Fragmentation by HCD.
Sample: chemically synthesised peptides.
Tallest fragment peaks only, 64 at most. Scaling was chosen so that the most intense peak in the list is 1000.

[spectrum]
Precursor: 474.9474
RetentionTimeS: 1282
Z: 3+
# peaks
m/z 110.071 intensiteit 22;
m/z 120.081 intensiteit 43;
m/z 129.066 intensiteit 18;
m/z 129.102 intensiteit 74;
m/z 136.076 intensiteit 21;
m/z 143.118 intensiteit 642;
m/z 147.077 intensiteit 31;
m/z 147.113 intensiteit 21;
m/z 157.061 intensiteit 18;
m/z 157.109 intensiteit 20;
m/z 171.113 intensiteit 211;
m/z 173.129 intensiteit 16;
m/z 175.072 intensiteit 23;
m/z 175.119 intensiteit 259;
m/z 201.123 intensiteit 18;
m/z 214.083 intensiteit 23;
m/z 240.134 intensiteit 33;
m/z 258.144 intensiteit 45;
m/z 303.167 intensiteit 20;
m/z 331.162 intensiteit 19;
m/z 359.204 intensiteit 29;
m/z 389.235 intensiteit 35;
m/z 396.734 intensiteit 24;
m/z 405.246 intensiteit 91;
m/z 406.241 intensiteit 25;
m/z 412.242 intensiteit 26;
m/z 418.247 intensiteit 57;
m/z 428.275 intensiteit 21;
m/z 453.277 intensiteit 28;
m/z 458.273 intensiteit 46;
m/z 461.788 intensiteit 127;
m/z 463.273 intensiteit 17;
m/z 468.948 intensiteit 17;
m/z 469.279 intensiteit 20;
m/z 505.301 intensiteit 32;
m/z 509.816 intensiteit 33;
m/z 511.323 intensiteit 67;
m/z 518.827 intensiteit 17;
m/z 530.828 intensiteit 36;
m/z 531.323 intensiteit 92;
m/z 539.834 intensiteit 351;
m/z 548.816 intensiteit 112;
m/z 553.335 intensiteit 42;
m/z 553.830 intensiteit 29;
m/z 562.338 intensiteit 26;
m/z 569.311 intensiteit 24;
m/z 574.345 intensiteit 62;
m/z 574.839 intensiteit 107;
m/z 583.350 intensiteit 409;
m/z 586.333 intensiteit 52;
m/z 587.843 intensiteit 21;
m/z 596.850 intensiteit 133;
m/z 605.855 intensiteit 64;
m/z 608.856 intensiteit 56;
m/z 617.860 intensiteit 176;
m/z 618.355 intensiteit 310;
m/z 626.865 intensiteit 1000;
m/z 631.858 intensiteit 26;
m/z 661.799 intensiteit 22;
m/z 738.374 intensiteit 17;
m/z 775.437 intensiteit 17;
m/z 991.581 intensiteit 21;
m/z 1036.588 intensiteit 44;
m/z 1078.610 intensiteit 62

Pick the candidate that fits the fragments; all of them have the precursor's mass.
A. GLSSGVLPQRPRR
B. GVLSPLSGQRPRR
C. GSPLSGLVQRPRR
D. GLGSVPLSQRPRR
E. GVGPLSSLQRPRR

Answer: A

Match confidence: confident
Fragment matches:
ion	m/z
a2	143.118
internal-SS-CO	147.077
internal-SS-H2O	157.061
y1-H2O	157.109
b2	171.113
internal-LS-CO	173.129
internal-SS	175.072
y1	175.119
internal-LS	201.123
b3-H2O	240.134
b3	258.144
internal-SSGV	331.162
y10³⁺	389.235
y6-NH3²⁺	396.734
y6²⁺	405.246
y11³⁺	418.247
y3	428.275
y7-NH3²⁺	453.277
y7²⁺	461.788
prec-H2O³⁺	468.948
prec-H2O³⁺+i	469.279
y8²⁺	511.323
y9-NH3²⁺	531.323
y9²⁺	539.834
y10-H2O²⁺	574.345
y10-NH3²⁺	574.839
y10²⁺	583.350
y11-H2O²⁺	617.860
y11-NH3²⁺	618.355
y11²⁺	626.865